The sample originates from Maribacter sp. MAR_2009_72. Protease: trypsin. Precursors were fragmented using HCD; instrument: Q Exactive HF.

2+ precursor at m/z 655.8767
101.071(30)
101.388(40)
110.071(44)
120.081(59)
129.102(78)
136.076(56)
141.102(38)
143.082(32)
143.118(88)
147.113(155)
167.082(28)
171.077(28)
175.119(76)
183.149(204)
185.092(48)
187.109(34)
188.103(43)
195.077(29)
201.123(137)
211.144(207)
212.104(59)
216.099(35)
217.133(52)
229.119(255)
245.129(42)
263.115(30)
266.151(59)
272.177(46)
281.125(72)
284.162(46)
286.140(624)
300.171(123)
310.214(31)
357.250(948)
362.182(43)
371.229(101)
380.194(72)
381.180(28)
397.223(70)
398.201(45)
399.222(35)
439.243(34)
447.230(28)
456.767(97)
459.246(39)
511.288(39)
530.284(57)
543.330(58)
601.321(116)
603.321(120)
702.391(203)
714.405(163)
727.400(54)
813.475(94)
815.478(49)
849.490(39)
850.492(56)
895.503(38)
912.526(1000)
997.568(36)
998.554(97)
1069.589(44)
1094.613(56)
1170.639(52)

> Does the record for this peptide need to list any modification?
Negative.

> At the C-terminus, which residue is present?
Arginine, i.e. R.

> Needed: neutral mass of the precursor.
1309.739 Da, obtained as 2 × (m/z − 1.00728).

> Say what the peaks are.
912.526 -> y9+ | 286.140 -> b3+ | 229.119 -> b2+ | 702.391 -> y7+ | 201.123 -> a2+ | 603.321 -> y6+ | 371.229 -> a4+ | 456.767 -> y9++ | 175.119 -> y1+ | 815.478 -> y8+ | 895.503 -> y9-NH3+ | 399.222 -> b4+ | 310.214 -> int. PIV | 447.230 -> y4+

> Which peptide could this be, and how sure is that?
{"DLGIPIVGVNTGR": "very high, 99%"}

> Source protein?
NAD kinase (nadK, A0A1H4N1E7, Maribacter dokdonensis), residues 88 to 100; it is shared, with other genes numbering 1.

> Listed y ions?
y1, y4, y6, y7, y8 and y9.

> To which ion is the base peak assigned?
Ion: y9+. m/z: 912.526. Corresponds to the last 9 residues (PIVGVNTGR), charge 1+.